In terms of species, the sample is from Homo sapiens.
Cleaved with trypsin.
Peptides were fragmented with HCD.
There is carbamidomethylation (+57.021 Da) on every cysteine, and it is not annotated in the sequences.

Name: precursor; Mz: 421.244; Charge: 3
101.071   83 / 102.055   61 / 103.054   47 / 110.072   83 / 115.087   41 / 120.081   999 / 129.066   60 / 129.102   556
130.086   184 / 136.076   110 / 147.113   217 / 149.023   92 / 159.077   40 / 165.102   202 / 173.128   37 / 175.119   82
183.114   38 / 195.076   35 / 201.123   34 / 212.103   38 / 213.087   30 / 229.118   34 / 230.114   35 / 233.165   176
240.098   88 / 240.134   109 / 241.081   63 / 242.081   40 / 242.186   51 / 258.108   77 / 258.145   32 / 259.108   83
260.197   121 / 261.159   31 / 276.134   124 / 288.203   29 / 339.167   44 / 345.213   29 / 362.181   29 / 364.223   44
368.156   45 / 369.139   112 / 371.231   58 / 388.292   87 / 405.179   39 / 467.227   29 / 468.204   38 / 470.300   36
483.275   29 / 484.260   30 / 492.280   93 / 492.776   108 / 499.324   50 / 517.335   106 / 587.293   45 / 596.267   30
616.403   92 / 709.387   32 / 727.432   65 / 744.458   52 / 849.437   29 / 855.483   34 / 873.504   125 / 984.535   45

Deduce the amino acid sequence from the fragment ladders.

The precursor m/z of 421.244 at charge 3+ translates to a neutral mass of 1260.710 Da.

y series read C-terminus first; origin at water plus a proton (19.018):
y1 147.113: +128.095 = K
y2 260.197: +113.084 = L/I
y3 388.292: +128.095 = K
y4 517.335: +129.043 = E
y5 616.403: +99.068 = V
y6 744.458: +128.055 = Q
y7 873.504: +129.046 = E
Subtracting the last y ion from MH+: 388.21 = unidentified residues

These steps get as far as [gap 388.21]EQVEKLK, leaving the gaps open. Leu and Ile weigh the same, so both are written L.

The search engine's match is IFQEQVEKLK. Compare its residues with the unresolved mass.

Gap 388.21 -> IFQ (388.211)
The peptide's calculated mass is 1260.708 Da.

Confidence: 99%
Labelled peaks: 147.11: y1, 260.20: y2, 388.29: y3, 517.34: y4, 616.40: y5, 744.46: y6, 873.50: y7, 261.16: b2, 129.10: y1-H2O, 130.09: y1-NH3, 242.19: y2-H2O, 499.32: y4-H2O, 727.43: y6-NH3, 364.22: y6-NH3 2+, 984.54: y8-NH3, 492.28: y8-H2O 2+, 492.78: y8-NH3 2+, 233.17: a2, 201.12: internal-VE-CO, 229.12: internal-VE, 230.11: internal-QE-CO, 240.10: internal-QE-H2O, 240.13: internal-EK-H2O, 258.11: internal-QE, 258.15: internal-EK, 276.13: internal-FQ, 371.23: internal-EKL, 405.18: internal-FQE, 470.30: internal-VEKL, 101.07: imm Q, 102.06: imm E, 120.08: imm F